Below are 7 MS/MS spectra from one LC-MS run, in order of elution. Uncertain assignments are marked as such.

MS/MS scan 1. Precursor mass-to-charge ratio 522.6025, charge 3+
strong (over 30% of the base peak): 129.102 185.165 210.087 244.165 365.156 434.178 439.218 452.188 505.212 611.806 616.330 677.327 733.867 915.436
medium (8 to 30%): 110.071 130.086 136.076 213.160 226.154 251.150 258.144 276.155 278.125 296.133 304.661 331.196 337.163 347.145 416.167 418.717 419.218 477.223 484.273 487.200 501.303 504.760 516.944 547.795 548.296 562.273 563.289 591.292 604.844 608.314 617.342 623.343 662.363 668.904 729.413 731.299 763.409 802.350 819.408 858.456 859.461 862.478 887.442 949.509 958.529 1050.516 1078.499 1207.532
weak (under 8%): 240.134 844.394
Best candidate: VLMVDRNN(+0.98)AIYEK
Confidence: low, 50%
Not ruled out: VLMVDRN(+0.98)NAIYEK, low, 50%
Positional isomers that this scan does not fully resolve.
Source protein: Transforming growth factor beta-1 proprotein (Tgfb1, P04202)
Peaks accounted for, assuming the first:
y2: 276.155
y3: 439.218
y5: 623.343
y8++: 504.760
y9++: 562.273
y10++: 611.806
y11++: 677.327
y12++: 733.867
b2: 213.160
y1-H2O: 129.102
y1-NH3: 130.086
y2-H2O: 258.144
a2: 185.165
imm(Y): 136.076

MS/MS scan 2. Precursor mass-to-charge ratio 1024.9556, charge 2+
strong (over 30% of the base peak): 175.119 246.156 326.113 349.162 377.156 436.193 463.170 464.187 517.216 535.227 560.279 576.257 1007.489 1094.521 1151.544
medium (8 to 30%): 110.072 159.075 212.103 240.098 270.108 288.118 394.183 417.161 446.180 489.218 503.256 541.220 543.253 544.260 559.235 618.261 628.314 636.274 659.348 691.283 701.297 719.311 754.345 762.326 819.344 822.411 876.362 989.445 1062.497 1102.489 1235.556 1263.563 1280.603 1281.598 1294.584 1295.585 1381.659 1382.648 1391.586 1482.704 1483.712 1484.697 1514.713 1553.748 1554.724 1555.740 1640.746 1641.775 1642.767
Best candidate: YMELEQ(+0.98)RYM(+15.99)DLAENAR
Confidence: very low, 25%
Not ruled out: YMELEQRYM(+15.99)DLAENAR via the M+1 peak, very low, 10%
The 1 Da shift has two readings: isotope or deamidation.
Peaks accounted for, assuming the first:
y1: 175.119
y2: 246.156
y5: 560.279
y5-NH3: 543.253

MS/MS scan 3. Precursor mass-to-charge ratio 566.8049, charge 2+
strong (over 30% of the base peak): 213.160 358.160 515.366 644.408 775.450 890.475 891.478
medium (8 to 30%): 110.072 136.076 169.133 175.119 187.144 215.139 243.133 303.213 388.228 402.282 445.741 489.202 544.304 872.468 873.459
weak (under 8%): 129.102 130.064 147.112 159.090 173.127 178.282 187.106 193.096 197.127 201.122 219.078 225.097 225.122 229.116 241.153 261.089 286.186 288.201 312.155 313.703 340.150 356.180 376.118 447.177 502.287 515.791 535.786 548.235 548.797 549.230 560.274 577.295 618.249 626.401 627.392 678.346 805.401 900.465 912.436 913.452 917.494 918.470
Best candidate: (+27.99)-TIDMELVKR
Confidence: medium, 75%
Not ruled out: T(+27.99)IDMELVKR, very low, 15%
Positional isomers that this scan does not fully resolve.
Source protein: Transforming growth factor beta-1 proprotein (Tgfb1, P04202)
Peaks accounted for, assuming the first:
y1: 175.119
y2: 303.213
y3: 402.282
y4: 515.366
y5: 644.408
y6: 775.450
y6++: 388.228
y7: 890.475
y7++: 445.741
y8++: 502.287
b2: 243.133
b3: 358.160
b4: 489.202
b5: 618.249
y2-NH3: 286.186
y5-H2O: 626.401
y5-H2O++: 313.703
y7-H2O: 872.468
b2-H2O: 225.122
b3-H2O: 340.150
a2: 215.139
internal ID-CO: 201.122
internal LV: 213.160
internal ID: 229.116
internal ME: 261.089
internal DME: 376.118
y7 13C: 891.478

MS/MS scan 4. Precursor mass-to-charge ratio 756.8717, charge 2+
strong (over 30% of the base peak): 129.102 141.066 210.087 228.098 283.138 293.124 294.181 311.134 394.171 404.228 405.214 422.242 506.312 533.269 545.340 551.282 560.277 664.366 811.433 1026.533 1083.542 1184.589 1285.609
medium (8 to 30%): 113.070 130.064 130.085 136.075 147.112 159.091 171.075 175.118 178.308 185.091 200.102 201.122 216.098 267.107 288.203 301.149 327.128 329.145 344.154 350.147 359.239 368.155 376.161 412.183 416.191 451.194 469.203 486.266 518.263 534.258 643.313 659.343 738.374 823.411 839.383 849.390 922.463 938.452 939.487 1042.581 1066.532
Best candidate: (+26.02)-GGSTTGSQFLEQFK
Confidence: fairly high, 90%
Calculated mass: 1511.7256 Da
Explained intensity: 59%
Peaks accounted for:
y1: 147.112
y2: 294.181
y3: 422.242
y4: 551.282
y5: 664.366
y6: 811.433
y7: 939.487
y8: 1026.533
y9: 1083.542
y10: 1184.589
y11++: 643.313
b2: 141.066
b3: 228.098
b4: 329.145
b9: 849.390
y1-H2O: 129.102
y1-NH3: 130.085
y3-H2O: 404.228
y3-NH3: 405.214
y4-H2O: 533.269
y4-NH3: 534.258
y7-NH3: 922.463
y9-NH3: 1066.532
b3-H2O: 210.087
b4-H2O: 311.134
b5-H2O: 412.183
b6-H2O: 469.203
a2: 113.070
a3: 200.102
a4: 301.149
internal SQ: 216.098
internal QFLE: 518.263

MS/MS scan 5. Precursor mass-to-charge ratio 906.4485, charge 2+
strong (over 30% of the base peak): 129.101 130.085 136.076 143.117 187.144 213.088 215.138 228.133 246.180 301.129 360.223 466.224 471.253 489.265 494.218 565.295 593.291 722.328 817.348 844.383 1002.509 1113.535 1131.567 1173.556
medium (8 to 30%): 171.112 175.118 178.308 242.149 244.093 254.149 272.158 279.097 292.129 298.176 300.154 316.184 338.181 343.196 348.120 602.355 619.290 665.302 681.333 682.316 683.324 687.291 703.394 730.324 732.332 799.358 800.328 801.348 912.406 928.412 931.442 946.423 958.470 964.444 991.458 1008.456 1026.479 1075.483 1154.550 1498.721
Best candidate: unassigned

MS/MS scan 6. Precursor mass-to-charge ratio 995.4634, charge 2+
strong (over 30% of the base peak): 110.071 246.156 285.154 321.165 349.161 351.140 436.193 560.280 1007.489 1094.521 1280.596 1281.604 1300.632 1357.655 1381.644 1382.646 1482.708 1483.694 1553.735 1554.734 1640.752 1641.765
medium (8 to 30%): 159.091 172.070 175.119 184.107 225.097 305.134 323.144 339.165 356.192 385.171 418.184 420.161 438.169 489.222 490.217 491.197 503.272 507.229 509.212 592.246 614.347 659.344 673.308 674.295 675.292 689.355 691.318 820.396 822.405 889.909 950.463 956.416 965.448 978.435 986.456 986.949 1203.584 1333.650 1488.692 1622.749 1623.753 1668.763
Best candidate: no confident match

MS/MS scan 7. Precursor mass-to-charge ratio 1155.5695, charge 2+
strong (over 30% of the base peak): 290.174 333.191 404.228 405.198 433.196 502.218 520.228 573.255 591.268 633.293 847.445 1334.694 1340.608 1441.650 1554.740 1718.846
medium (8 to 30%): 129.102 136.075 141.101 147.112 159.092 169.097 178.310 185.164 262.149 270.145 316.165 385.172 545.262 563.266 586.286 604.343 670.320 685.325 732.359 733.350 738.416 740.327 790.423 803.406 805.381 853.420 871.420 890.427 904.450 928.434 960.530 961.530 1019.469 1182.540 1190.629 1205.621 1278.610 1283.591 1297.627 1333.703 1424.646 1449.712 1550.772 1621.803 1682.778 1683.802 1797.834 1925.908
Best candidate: RYDSAPATDGSGTALGWTVAWK
Confidence: fairly high, 90%
Calculated mass: 2309.1077 Da
Explained intensity: 14%
Source protein: Streptavidin (P22629)
Peaks accounted for:
y1: 147.112
y2: 333.191
y3: 404.228
y5: 604.343
y6: 790.423
y7: 847.445
y8: 960.530
y1-H2O: 129.102
y2-NH3: 316.165
imm(Y): 136.075
imm(W): 159.092

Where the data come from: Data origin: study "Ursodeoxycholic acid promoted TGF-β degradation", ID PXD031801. The sample analysed here came from Mus musculus. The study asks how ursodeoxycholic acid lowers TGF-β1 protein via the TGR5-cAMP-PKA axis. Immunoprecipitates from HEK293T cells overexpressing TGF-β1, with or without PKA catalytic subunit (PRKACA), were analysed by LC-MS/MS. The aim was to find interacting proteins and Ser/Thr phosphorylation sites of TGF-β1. The sample: strain: HEK293T; material: immunoprecipitate from cells. The sample was digested using trypsin. MS/MS on Orbitrap Fusion Lumos, fragmentation by HCD.